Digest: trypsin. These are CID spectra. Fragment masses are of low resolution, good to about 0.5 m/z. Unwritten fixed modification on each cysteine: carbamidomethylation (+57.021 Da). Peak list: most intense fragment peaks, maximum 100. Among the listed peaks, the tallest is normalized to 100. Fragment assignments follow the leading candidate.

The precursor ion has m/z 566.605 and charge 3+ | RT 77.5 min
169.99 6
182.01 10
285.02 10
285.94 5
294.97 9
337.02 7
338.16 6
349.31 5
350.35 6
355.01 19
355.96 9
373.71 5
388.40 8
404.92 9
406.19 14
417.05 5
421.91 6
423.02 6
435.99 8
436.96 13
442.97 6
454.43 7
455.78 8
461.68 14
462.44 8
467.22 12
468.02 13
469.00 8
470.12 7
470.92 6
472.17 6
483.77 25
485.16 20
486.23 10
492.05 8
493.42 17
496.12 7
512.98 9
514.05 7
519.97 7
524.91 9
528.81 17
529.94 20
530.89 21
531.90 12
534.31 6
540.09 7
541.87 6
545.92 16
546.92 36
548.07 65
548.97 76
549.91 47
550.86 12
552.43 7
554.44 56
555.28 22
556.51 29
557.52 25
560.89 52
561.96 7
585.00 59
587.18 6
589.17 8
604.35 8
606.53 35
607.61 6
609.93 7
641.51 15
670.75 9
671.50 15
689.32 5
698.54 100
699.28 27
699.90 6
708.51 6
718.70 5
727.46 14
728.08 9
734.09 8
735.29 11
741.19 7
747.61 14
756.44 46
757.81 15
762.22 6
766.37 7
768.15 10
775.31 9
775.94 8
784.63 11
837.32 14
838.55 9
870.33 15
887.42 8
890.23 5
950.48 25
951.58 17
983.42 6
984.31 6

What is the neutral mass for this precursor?
Subtract 1.00728 from the m/z and multiply the result by 3: 1696.793 Da.

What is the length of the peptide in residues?
The peptide has 14 residues.

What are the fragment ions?
355.01 y3+; 585.00 y5+; 406.19 y7++; 641.51 y11++; 698.54 y12++; 756.44 y13++; 417.05 b3+; 529.94 b4+; 337.02 y3-H2O+; 548.07 b9-H2O++

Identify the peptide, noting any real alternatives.
WDDLLDEIIDDHAK, very strong, 99%